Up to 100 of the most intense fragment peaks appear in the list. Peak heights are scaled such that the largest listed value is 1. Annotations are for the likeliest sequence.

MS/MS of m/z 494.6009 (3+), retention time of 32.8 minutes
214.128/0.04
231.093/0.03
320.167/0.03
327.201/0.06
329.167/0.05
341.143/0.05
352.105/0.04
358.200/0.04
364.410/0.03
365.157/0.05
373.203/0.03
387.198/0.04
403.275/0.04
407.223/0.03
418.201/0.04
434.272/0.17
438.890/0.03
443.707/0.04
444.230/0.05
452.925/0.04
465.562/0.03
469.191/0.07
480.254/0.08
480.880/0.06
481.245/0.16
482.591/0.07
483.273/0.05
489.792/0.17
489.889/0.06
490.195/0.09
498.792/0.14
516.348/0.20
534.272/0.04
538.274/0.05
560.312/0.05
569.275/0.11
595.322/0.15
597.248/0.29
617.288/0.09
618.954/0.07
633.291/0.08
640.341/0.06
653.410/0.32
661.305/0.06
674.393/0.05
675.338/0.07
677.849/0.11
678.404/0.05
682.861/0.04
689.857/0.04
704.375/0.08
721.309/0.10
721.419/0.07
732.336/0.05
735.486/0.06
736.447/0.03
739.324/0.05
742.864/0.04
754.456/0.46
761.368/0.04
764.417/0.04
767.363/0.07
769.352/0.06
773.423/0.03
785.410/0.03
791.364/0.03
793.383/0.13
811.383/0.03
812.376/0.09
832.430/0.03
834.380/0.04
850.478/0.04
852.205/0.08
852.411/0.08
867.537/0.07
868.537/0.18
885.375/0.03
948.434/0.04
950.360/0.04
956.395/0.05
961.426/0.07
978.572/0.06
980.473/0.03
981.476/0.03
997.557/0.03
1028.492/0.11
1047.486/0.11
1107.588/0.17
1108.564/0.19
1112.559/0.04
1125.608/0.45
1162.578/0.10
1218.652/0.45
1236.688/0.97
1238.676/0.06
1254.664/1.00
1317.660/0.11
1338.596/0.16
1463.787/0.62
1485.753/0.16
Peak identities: 434.272: y7^2; 469.191: b4-NH3; 480.254: int THLQ; 489.792: y8-H2O^2; 498.792: y8^2; 516.348: y4; 597.248: b5-H2O; 653.410: y5; 736.447: y6-H2O; 754.456: y6; 811.383: b7-H2O; 867.537: y7; 948.434: b8-H2O; 978.572: y8-H2O; 1254.664: y10; 1317.660: b11-H2O
Best match: QVEEELTHLQKK - very strong
Precursor error: -5.2 ppm | Matched intensity: 30% | Cleavages seen: 6 of 11 | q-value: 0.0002 | Protein: Isoform 2 of Tropomyosin alpha-4 chain (TPM4, P67936-2) | Residues: 38-49 | Species: Homo sapiens | Precursor neutral mass: 1480.781 Da | Stretches of unproven order: Q1-V2, L9-K12

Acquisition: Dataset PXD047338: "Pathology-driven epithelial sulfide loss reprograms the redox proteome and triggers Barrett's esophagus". The specimen is from Homo sapiens. Conditions of this sample: material: esophageal biopsy. Proteolytic enzyme: trypsin. Tandem mass spectra were obtained on timsTOF Pro 2.